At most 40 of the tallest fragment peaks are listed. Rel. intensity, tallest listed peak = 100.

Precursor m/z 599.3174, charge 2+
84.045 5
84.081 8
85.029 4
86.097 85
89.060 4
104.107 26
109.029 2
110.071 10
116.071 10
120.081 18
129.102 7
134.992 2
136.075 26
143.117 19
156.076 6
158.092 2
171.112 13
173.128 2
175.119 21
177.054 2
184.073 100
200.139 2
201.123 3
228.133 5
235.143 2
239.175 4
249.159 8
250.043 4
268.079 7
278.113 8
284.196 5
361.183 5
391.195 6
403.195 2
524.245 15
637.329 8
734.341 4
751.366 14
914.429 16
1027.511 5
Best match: GLLYNLYADR
Reliability: 99%
Modifications: none | Precursor mass error: +1.1 ppm | Share of listed intensity explained: 52%
Marked peaks:
- imm. L/I, 86.097
- imm. Y, 136.075
- a_2, 143.117
- y_1-NH3, 158.092
- b_2, 171.112
- y_1, 175.119
- internal NL-CO, 200.139
- internal NL, 228.133
- internal YN, 278.113
- b_3, 284.196
- y_3, 361.183
- internal LYN, 391.195
- y_4, 524.245
- y_5, 637.329
- y_6-NH3, 734.341
- y_6, 751.366
- y_7, 914.429
- y_8, 1027.511

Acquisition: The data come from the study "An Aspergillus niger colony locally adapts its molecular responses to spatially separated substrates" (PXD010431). Sample origin: Aspergillus niger. Colony section proteins digested with trypsin; peptides analysed by LC-MS/MS on a Q Exactive. Experimental condition: extract: tryptic peptides. For digestion, trypsin was used. Spectrometer: Q Exactive.